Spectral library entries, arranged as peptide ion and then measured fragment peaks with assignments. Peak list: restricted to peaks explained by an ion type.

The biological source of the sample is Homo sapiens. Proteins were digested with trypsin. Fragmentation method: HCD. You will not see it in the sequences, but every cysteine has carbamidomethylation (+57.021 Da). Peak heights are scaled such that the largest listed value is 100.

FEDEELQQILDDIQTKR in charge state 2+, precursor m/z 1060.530
120.0809	39	imm. F
175.1188	25	y1
249.1210	12	a2
277.1187	12	b2
303.2151	14	y2
374.1199	42	internal-EDE
392.1416	15	b3
404.2611	23	y3
532.3172	24	y4
645.4017	38	y5
650.2299	19	b5
760.4327	58	y6
864.9555	16	y14++
875.4531	68	y7
988.5386	82	y8
1019.4279	20	b8
1101.6233	100	y9
1132.5000	20	b9
1212.6578	15	y10-NH3
1229.6912	74	y10
1340.7236	20	y11-NH3
Confidence: 99%

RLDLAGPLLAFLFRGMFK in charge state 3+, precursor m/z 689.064
120.0808	41	imm. F
129.1022	19	y1-H2O
130.0862	12	y1-NH3
147.1131	16	y1
294.1804	12	y2
362.2100	31	b7++
385.2180	13	b3
418.7524	12	b8++
475.2927	21	b9++
482.2411	9	y4
498.3069	4	b4
510.8105	8	b10++
523.2857	10	y8++
523.7880	11	y8++ 13C
558.8024	11	y9++
569.3349	5	b5
626.3613	100	b6
683.3855	5	p-NH3+++
785.4176	40	y6
808.4976	18	a8
836.4985	100	b8
881.4625	8	y7-NH3
886.5084	27	b16++
898.4965	36	y7
921.5893	5	a9
946.0368	18	y17-H2O++
949.5834	19	b9
960.0313	20	b17++
1020.6210	25	b10
1028.5485	8	y8-NH3
1045.5679	52	y8
1116.6000	57	y9
1167.6847	9	b11
1229.6870	14	y10
Confidence: 99%

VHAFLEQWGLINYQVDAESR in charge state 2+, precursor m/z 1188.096
110.0717	26	imm. H
175.1190	6	y1
209.1042	12	internal-HA
209.1394	12	a2
237.1350	100	b2
262.1513	32	y2
290.1618	6	b3-H2O
308.1720	99	b3
356.1710	5	internal-HAF
391.1950	6	y3
427.2450	16	a4
455.2402	41	b4
462.2316	62	y4
469.2562	12	internal-HAFL
540.3307	15	a5
568.3248	34	b5
577.2598	25	y5
669.3699	11	a6
676.3279	20	y6
697.3688	40	b6
804.3875	17	y7
825.4263	39	b7
967.4564	30	y8
983.5071	6	a8
1011.5051	32	b8
1068.5249	23	b9
1081.4940	66	y9
1138.5508	6	y19++
1179.5728	14	p-NH3++
1181.6158	25	b10
1194.5757	43	y10
1294.6893	25	b11
1307.6674	21	y11
1364.6829	96	y12
1550.7563	51	y13
1661.8109	14	y14-NH3
1678.8369	26	y14
1807.8610	26	y15
Confidence: 99%